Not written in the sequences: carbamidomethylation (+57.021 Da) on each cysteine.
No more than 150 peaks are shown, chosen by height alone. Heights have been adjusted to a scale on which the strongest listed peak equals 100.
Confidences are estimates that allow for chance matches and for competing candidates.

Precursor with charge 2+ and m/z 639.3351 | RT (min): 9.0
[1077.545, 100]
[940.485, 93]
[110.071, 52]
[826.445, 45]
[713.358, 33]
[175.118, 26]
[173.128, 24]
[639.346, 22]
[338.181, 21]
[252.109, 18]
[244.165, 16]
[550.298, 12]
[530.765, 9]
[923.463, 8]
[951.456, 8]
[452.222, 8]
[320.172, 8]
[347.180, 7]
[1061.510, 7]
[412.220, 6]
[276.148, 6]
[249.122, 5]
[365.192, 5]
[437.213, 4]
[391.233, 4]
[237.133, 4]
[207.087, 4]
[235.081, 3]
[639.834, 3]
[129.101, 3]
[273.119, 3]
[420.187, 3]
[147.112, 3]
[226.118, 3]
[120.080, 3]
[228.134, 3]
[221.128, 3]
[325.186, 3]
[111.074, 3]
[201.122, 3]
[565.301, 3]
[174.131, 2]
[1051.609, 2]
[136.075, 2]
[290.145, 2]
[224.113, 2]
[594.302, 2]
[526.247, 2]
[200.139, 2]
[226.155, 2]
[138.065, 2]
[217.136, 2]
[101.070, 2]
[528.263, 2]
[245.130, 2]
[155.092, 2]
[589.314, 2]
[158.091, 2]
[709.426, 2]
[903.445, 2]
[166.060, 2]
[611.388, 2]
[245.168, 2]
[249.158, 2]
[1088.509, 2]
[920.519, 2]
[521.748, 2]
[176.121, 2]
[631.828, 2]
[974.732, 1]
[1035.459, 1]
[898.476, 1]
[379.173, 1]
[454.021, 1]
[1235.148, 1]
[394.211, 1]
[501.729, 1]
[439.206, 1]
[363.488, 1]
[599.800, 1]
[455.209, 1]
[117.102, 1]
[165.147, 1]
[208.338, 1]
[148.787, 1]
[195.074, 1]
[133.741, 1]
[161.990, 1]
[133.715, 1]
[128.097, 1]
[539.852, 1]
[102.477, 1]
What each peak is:
1077.55,y8
940.49,y7
110.07,imm(H)
826.45,y6
713.36,y5
175.12,y1
173.13,a2
338.18,b3
252.11,internal HN
550.30,y4
530.77,y8-NH3++
923.46,y7-NH3
452.22,b4
320.17,b3-H2O
365.19,internal HNL
437.21,y3
237.13,internal VH
273.12,y2-NH3
420.19,y3-NH3
120.08,imm(F)
228.13,internal NL
111.07,imm(H) 13C
201.12,b2
565.30,b5
174.13,a2 13C
136.08,imm(Y)
290.15,y2
224.11,internal HN-CO
200.14,internal NL-CO
158.09,y1-NH3
176.12,y1 13C
Interpretation: TVHNLYLFDR - 0.99
Mods: none; Chemical formula: C59H88N16O16; Mass error: -0.6 ppm; Backbone bonds with an ion: 8 of 9; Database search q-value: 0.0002; Neutral mass: 1276.656 Da; Order not shown by the fragments: T1-V2

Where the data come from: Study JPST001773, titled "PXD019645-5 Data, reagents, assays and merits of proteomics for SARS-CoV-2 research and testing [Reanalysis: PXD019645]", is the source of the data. Deep-scale proteomes of cell line models used in SARS-CoV-2 research (Calu-3, Caco-2, ACE2-transfected A549, Vero E6) and proteome changes upon viral infection of Vero E6 cells, reanalysed here. The protein sample was treated with trypsin for digestion. The data come from Orbitrap Fusion Lumos.